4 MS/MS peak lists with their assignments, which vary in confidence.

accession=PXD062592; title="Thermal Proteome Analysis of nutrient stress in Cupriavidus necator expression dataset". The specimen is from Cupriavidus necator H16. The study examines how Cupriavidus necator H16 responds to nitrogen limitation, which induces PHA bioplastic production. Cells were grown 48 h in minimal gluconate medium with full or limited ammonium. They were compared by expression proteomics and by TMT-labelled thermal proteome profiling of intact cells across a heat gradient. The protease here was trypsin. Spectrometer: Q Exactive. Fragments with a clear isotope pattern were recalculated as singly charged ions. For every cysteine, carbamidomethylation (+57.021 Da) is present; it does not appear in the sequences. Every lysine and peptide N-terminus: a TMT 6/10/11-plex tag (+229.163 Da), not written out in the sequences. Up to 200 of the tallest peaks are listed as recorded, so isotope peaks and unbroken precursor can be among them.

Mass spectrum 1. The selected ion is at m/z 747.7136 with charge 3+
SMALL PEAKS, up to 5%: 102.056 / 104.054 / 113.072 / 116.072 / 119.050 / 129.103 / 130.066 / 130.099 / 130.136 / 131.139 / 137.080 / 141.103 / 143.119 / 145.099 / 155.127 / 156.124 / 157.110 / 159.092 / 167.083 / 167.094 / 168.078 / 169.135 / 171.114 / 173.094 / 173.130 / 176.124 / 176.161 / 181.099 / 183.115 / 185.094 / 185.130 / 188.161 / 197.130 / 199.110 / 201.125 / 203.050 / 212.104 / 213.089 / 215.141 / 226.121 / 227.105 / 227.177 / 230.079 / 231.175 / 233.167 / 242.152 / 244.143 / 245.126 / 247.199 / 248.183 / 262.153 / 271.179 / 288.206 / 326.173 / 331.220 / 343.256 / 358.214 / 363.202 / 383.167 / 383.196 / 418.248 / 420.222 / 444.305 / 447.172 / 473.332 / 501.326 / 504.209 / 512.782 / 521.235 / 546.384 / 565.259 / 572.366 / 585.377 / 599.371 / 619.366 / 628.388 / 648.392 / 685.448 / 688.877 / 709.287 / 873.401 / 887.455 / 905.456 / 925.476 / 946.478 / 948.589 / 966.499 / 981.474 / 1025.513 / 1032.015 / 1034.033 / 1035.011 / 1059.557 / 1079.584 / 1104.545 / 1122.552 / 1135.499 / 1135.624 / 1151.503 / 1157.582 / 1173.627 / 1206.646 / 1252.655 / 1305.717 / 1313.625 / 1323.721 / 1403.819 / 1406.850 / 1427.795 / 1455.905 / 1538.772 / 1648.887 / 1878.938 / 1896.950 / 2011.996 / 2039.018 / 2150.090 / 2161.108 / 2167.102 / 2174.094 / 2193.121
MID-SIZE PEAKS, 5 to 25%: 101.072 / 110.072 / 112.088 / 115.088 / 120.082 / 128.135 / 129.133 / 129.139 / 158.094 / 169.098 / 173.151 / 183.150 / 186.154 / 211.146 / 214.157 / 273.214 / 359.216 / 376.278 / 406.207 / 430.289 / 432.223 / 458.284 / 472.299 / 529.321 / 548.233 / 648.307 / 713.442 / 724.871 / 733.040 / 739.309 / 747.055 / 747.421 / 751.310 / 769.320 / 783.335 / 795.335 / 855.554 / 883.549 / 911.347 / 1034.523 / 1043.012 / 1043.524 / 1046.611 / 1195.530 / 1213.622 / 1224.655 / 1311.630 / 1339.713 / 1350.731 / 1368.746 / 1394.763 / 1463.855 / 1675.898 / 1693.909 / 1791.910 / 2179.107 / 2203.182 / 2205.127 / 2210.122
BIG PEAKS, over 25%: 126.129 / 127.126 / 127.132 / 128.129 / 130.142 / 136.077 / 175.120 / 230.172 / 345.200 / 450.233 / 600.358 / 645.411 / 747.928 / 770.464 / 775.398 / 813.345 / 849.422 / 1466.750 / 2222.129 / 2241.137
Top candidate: DIAALGIYPAVDPLDSTSR, carrying a calcium ion in place of two protons (+37.947 Da) at an undetermined site (0.90)
Precursor neutral mass: 2240.119 Da
Interpreted peaks: 112.088 [R-NH3 immonium] | 126.129 [tag reporter] | 127.126 [tag reporter] | 127.132 [tag reporter] | 128.129 [tag reporter] | 128.135 [tag reporter] | 129.133 [tag reporter] | 129.139 [tag reporter] | 130.136 [tag reporter] | 130.142 [tag reporter] | 131.139 [tag reporter] | 136.077 [Y immonium] | 137.080 [Y immonium iso1] | 157.110 [y1-H2O] | 158.094 [y1-NH3] | 175.120 [y1] | 176.124 [y1 iso1] | 230.172 [tag ion] | 231.175 [tag ion iso1] | 242.152 [int(ALG)] | 244.143 [y2-H2O] | 245.126 [y2-NH3] | 262.153 [y2] | 326.173 [int(PLD)] | 345.200 [b1] | 363.202 [y3] | 430.289 [a2] | 432.223 [y4-H2O] | 450.233 [y4] | 458.284 [b2] | 501.326 [a3] | 529.321 [b3] | 548.233 [y5-NH3] | 565.259 [y5] | 572.366 [a4] | 600.358 [b4] | 685.448 [a5] | 713.442 [b5] | 770.464 [b6] | 775.398 [y7] | 855.554 [a7] | 883.549 [b7] | 911.347 [y8-NH3] | 1046.611 [b8] | 1195.530 [y11] | 1466.750 [b12] | 1791.910 [b15] | 1878.938 [b16] | 1896.950 [y18] | 2241.137 [precursor]

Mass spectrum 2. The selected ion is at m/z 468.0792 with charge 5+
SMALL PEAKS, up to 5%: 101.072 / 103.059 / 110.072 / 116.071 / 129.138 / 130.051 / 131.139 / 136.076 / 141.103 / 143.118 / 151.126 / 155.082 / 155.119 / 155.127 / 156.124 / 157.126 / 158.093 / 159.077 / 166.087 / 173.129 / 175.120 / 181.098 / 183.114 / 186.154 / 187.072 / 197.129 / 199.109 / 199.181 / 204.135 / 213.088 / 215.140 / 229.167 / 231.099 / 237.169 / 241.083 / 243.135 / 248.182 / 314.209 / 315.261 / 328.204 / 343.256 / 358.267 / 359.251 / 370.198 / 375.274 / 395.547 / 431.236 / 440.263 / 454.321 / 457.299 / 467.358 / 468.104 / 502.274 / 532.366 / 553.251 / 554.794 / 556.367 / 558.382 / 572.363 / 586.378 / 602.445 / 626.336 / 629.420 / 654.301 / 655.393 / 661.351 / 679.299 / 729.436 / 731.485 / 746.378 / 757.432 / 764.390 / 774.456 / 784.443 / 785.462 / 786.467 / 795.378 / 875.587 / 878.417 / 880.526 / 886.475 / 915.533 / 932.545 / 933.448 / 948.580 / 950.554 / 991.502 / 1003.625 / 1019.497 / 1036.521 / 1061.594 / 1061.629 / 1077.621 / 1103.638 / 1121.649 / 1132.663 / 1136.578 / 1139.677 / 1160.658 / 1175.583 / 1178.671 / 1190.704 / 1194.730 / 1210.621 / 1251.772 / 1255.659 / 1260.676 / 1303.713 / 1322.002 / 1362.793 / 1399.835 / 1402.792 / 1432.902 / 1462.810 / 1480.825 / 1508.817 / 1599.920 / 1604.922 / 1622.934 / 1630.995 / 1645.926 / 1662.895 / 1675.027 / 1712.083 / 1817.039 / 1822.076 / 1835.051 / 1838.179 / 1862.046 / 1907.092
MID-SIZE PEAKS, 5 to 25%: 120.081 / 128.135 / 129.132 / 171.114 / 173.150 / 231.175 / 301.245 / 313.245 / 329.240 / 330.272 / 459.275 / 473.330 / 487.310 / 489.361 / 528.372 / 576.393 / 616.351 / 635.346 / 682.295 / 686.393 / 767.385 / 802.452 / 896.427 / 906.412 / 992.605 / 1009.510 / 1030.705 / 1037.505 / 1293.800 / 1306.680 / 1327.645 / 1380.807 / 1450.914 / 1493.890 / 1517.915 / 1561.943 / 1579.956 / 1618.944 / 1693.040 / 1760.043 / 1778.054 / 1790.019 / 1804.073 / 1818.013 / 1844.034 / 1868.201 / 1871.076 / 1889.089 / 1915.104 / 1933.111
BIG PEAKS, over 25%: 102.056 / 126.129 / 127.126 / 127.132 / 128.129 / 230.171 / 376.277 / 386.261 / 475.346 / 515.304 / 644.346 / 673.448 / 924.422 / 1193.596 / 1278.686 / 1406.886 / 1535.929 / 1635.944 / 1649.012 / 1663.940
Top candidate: VGEEIEIVGIKPTVK plus a calcium ion in place of two protons (+37.947 Da), site not determined (0.90)
Precursor neutral mass: 2335.360 Da
Interpreted peaks: 102.056 [E immonium] | 103.059 [E immonium iso1] | 126.129 [tag reporter] | 127.126 [tag reporter] | 127.132 [tag reporter] | 128.129 [tag reporter] | 128.135 [tag reporter] | 129.132 [tag reporter] | 129.138 [tag reporter] | 131.139 [tag reporter] | 143.118 [int(GI-CO)] | 159.077 [int(GE-CO)] | 171.114 [int(GI)] | 181.098 [int(PT-H2O)] | 187.072 [int(GE)] | 199.109 [int(PT)] | 215.140 [int(EI-CO)] | 230.171 [tag ion] | 231.175 [tag ion iso1] | 243.135 [int(EI)] | 301.245 [a1] | 329.240 [b1] | 358.267 [a2] | 359.251 [y1-NH3] | 376.277 [y1] | 386.261 [b2] | 475.346 [y2] | 487.310 [a3] | 515.304 [b3] | 528.372 [int(GIK)] | 556.367 [int(KPT)] | 558.382 [y3-H2O] | 576.393 [y3] | 616.351 [a4] | 626.336 [b4-H2O] | 644.346 [b4] | 673.448 [y4] | 729.436 [a5] | 757.432 [b5] | 896.427 [a6] | 906.412 [b6-H2O] | 924.422 [b6] | 1009.510 [a7] | 1019.497 [b7-H2O] | 1030.705 [y5] | 1037.505 [b7] | 1136.578 [b8] | 1175.583 [b9-H2O] | 1193.596 [b9] | 1278.686 [a10] | 1306.680 [b10] | 1561.943 [y10-H2O] | 1579.956 [y10] | 1635.944 [a11] | 1645.926 [b11-H2O] | 1663.940 [b11] | 1675.027 [y11-H2O] | 1693.040 [y11] | 1804.073 [y12-H2O] | 1822.076 [y12] | 1844.034 [b13-H2O] | 1862.046 [b13] | 1933.111 [y13-H2O]

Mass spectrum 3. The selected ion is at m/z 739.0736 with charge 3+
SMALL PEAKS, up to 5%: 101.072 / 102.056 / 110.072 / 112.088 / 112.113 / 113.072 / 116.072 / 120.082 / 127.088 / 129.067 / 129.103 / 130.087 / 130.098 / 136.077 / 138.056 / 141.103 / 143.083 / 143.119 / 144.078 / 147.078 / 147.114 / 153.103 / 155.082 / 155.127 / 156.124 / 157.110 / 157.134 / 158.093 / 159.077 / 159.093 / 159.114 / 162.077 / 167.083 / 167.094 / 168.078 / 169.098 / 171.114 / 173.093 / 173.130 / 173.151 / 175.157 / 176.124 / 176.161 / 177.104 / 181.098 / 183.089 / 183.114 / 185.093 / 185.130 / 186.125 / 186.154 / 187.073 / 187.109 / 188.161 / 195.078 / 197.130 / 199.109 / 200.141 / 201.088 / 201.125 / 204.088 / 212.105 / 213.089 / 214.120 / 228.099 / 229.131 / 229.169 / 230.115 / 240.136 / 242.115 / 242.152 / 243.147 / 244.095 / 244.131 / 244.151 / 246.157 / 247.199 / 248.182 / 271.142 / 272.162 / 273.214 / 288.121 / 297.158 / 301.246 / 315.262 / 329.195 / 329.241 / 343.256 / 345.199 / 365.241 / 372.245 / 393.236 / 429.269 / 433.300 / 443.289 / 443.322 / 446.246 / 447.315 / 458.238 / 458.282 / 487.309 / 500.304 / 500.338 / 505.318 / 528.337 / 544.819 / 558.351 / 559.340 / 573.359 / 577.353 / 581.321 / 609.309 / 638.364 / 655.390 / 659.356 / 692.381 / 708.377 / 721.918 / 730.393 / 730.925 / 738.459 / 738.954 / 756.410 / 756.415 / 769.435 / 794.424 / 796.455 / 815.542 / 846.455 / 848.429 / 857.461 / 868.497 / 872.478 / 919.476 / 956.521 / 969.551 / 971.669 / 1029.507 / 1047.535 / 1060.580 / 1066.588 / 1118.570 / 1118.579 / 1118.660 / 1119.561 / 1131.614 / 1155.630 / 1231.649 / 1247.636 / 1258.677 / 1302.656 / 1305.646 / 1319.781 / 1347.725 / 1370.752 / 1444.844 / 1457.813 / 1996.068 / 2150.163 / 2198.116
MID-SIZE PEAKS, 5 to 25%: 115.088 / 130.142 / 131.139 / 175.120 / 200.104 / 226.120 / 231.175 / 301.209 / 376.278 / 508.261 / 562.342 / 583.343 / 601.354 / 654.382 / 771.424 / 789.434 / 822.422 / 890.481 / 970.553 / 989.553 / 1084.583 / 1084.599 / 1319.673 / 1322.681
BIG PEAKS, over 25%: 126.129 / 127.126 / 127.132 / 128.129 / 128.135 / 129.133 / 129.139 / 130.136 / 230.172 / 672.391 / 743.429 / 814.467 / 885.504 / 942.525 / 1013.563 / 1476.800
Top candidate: AAAGTAAAAGAAAAVTP(ox)NGEK (0.50); or another sequence or form (0.50)
Precursor neutral mass: 2214.199 Da
Interpreted peaks: 101.072 [int(AG-CO)] | 102.056 [E immonium] | 115.088 [int(AA-CO)] | 126.129 [tag reporter] | 127.126 [tag reporter] | 127.132 [tag reporter] | 128.129 [tag reporter] | 128.135 [tag reporter] | 129.067 [int(AG)] | 129.133 [tag reporter] | 129.139 [tag reporter] | 130.136 [tag reporter] | 130.142 [tag reporter] | 131.139 [tag reporter] | 143.083 [int(AA)] | 143.119 [int(AV-CO)] | 155.082 [int(TA-H2O)] | 159.077 [int(GT)] | 171.114 [int(AV)] | 173.093 [int(TA)] | 173.130 [int(VT-CO)] | 183.114 [int(VT-H2O)] | 187.073 [int(GE)] | 200.104 [int(AAG)] | 201.125 [int(VT)] | 212.105 [int(AGT-H2O)] | 214.120 [int(AAA)] | 226.120 [int(TAA-H2O)] | 228.099 [int(P(ox)N)] | 230.115 [int(AGT)] | 230.172 [tag ion] | 231.175 [tag ion iso1] | 242.152 [int(AAV)] | 244.131 [int(TAA)] | 271.142 [int(AAAG)] | 272.162 [int(AVT)] | 273.214 [a1] | 301.209 [b1] | 372.245 [b2] | 376.278 [y1] | 443.289 [b3] | 487.309 [y2-H2O] | 500.304 [b4] | 505.318 [y2] | 562.342 [y3] | 573.359 [a5] | 583.343 [b5-H2O] | 601.354 [b5] | 654.382 [b6-H2O] | 655.390 [b6-H2O iso1] | 659.356 [y4-NH3] | 672.391 [b6] | 692.381 [y13-H2O++] | 743.429 [b7] | 771.424 [y5-H2O] | 789.434 [y5] | 796.455 [b8-H2O] | 814.467 [b8] | 872.478 [y6-H2O] | 885.504 [b9] | 890.481 [y6] | 942.525 [b10] | 989.553 [y7] | 1013.563 [b11] | 1060.580 [y8] | 1066.588 [b12-H2O] | 1084.599 [b12] | 1155.630 [b13]

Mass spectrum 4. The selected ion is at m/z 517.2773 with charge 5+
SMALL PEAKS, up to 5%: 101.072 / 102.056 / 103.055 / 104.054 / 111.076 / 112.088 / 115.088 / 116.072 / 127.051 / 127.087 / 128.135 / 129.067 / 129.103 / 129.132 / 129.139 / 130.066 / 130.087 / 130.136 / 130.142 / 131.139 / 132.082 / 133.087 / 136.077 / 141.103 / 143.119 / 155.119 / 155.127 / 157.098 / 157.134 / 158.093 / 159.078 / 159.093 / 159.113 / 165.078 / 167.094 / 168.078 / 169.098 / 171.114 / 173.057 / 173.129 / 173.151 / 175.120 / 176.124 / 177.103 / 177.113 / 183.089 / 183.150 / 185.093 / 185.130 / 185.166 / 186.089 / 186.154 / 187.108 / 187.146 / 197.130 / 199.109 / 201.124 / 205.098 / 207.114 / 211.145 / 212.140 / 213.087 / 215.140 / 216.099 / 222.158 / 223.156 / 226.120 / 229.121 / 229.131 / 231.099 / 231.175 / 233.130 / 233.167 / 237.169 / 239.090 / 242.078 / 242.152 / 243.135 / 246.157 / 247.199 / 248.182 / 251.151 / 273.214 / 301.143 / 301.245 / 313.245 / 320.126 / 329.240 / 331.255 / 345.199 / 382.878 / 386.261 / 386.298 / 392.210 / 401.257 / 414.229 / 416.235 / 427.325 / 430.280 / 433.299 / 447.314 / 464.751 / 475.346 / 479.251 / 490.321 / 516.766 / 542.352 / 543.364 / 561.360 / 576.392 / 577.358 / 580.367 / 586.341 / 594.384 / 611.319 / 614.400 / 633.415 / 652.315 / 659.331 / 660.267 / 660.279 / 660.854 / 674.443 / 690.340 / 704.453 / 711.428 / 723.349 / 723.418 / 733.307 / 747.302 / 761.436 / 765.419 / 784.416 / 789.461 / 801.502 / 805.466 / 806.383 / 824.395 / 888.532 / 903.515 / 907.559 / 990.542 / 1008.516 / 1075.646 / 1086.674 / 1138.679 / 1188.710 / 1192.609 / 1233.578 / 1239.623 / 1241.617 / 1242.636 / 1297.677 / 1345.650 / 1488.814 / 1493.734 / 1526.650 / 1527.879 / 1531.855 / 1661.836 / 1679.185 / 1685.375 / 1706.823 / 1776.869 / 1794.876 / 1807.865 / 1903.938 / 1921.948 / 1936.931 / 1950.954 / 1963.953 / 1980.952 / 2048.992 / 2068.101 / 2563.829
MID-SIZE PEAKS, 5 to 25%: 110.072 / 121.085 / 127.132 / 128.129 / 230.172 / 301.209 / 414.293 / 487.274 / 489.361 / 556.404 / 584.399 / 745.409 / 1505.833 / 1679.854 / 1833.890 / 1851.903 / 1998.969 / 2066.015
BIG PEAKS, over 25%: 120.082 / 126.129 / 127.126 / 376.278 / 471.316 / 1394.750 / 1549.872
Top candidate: ALGIFGDSVTTDHISPAGSIK with a calcium ion in place of two protons (+37.947 Da); the site is not settled (0.90)
Precursor neutral mass: 2581.350 Da
Interpreted peaks: 101.072 [int(AG-CO)] | 110.072 [H immonium] | 111.076 [H immonium iso1] | 120.082 [F immonium] | 121.085 [F immonium iso1] | 126.129 [tag reporter] | 127.126 [tag reporter] | 127.132 [tag reporter] | 128.129 [tag reporter] | 128.135 [tag reporter] | 129.067 [int(AG)] | 129.132 [tag reporter] | 129.139 [tag reporter] | 130.136 [tag reporter] | 130.142 [tag reporter] | 131.139 [tag reporter] | 141.103 [int(PA-CO)] | 143.119 [int(LG-CO)] | 157.098 [int(SP-CO)] | 159.113 [int(SV-CO)] | 169.098 [int(PA)] | 171.114 [int(LG)] | 173.057 [int(GD)] | 173.129 [int(VT-CO)] | 177.103 [int(FG-CO)] | 185.093 [int(SP)] | 187.108 [int(SV)] | 201.124 [int(VT)] | 205.098 [int(FG)] | 216.099 [int(AGS)] | 223.156 [int(HI-CO)] | 226.120 [int(PAG)] | 230.172 [tag ion] | 231.175 [tag ion iso1] | 251.151 [int(HI)] | 273.214 [a1] | 301.209 [b1] | 320.126 [int(FGD)] | 376.278 [y1] | 386.298 [a2] | 401.257 [y6++] | 414.293 [b2] | 471.316 [b3] | 489.361 [y2] | 556.404 [a4] | 576.392 [y3] | 584.399 [b4] | 633.415 [y4] | 704.453 [y5] | 801.502 [y6] | 888.532 [y7] | 903.515 [b7] | 990.542 [b8] | 1138.679 [y9] | 1661.836 [y14-H2O] | 1679.854 [y14] | 1776.869 [y15-H2O] | 1794.876 [y15] | 1833.890 [y16-H2O] | 1851.903 [y16] | 1980.952 [y17-H2O] | 1998.969 [y17]